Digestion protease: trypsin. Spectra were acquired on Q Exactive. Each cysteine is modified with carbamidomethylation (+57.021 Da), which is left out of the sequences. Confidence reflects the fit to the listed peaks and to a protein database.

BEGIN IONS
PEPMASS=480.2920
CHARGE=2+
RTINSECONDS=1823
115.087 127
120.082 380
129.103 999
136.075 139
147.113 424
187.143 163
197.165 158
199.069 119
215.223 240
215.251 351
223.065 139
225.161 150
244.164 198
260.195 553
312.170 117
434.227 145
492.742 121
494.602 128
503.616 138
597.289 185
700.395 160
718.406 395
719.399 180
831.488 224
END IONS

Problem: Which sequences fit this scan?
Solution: KLTLEDLK (99%)

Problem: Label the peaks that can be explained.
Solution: 129.10 y1-H2O+, 147.11 y1+, 225.16 b2-NH3+, 260.20 y2+, 700.40 b6+, 718.41 y6+, 831.49 y7+

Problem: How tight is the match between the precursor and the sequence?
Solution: The error is -0.5 ppm, given a calculated m/z of 480.2922.

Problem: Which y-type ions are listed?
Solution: y1, y2, y6 and y7.